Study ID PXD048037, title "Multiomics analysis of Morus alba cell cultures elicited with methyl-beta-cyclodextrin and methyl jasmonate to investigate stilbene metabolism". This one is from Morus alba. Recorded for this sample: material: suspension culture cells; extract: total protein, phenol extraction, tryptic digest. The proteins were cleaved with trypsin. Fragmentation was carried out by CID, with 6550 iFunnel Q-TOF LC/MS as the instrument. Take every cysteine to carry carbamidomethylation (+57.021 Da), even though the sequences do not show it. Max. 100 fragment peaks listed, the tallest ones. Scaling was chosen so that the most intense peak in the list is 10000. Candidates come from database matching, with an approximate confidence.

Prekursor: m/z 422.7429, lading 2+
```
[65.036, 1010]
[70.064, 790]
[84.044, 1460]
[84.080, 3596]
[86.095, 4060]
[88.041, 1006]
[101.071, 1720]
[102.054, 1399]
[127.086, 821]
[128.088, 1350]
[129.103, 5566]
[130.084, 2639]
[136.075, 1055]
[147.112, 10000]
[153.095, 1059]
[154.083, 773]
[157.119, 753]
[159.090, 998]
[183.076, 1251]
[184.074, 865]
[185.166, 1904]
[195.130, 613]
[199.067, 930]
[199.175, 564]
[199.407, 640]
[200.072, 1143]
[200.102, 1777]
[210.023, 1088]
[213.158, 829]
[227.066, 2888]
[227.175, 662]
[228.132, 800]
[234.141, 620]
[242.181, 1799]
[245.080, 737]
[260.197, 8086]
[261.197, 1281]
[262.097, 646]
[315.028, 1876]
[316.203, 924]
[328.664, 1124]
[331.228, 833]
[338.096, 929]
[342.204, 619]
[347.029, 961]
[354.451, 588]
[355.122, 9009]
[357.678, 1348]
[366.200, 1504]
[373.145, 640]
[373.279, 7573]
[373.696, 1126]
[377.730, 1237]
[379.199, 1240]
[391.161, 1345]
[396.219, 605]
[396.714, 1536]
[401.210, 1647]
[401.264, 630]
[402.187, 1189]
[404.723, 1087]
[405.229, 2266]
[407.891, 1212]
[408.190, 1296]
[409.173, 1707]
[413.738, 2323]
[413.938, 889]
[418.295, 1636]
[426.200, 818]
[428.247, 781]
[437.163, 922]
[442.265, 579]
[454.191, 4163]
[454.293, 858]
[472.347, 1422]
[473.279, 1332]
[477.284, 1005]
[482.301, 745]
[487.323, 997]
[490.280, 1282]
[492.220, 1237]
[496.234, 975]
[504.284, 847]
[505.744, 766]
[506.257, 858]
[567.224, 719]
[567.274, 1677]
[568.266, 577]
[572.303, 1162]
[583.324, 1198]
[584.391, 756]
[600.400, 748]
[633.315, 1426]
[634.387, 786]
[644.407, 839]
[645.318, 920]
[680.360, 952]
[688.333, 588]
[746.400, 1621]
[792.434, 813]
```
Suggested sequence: EDQVLIK
Posterior probability: 0.95
Modified residues: none; Molecular formula: C37H65N9O13; Precursor mass error: +1.3 ppm; Explained intensity: 46%; Bond coverage: 5 of 6; Order taken from the database: E1-D2
Interpreted peaks:
E-H2O immonium 84.04
K-NH3 immonium 84.08
L/I immonium 86.10
Q immonium 101.07
a1 102.05
y1-H2O 129.10
y1-NH3 130.08
y1 147.11
b2-H2O 227.07
b2 245.08
y2 260.20
b3-H2O 355.12
y3 373.28
precursor-H2O++ 413.74
b4-H2O 454.19
y4 472.35
b5-H2O 567.27
b5-NH3 568.27
y5 600.40
b6-H2O 680.36